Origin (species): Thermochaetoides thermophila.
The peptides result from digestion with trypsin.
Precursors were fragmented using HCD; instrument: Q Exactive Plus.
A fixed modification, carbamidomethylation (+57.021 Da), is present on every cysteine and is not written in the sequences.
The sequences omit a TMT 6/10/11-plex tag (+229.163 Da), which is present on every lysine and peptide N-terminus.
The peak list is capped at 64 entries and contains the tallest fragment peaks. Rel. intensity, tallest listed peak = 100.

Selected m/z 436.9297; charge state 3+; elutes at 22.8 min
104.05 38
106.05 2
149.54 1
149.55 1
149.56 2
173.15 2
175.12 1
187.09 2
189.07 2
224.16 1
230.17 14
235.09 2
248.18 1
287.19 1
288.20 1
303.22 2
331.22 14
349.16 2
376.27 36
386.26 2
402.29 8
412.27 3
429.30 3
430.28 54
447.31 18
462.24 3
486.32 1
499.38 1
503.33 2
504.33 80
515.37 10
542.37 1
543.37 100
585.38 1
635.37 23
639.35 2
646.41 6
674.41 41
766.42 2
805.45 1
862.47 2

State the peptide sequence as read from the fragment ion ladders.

In neutral form, the 3+ precursor at m/z 436.9297 has a mass of 1307.767 Da.

Reading from the C-terminal end, the y series starts at water plus a proton (19.018):
y1 376.27: +357.25 = K(+229.16)
y2 447.31: +71.04 = A
y3 504.33: +57.02 = G
y4 635.37: +131.04 = M
y5 766.42: +131.05 = M
Remaining mass between the last y ion and MH+: 542.35 = unidentified residues

From the N-terminus, the b series, with one proton (1.007) as its origin:
b1 331.22: +330.21 = T with the terminal +229.16
b2 430.28: +99.06 = V
b3 543.37: +113.09 = L/I
b4 674.41: +131.04 = M
b5 805.45: +131.04 = M
b6 862.47: +57.02 = G
Interval from the last b ion to the full peptide (MH+ less H2O): 428.29 = a gap that may be A + K(+229.16) (this step gives no order)

We match the spectrum to TVLMMGAK, calculated mass 1307.771 Da. The mass differences alone cannot distinguish L from I.

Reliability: 99%
Ions assigned:
* 376.27 = y1 +K
* 447.31 = y2 +A
* 224.16 = y2^2+
* 504.33 = y3 +G
* 635.37 = y4 +M
* 766.42 = y5 +M
* 331.22 = b1 +T
* 430.28 = b2 +V
* 543.37 = b3 +L
* 674.41 = b4 +M
* 805.45 = b5 +M
* 862.47 = b6 +G
* 429.30 = y2-H2O
* 486.32 = y3-H2O
* 412.27 = b2-H2O
* 303.22 = a1
* 402.29 = a2
* 515.37 = a3
* 646.41 = a4
* 189.07 = internal MG
* 104.05 = immonium M
* 230.17 = cleaved tag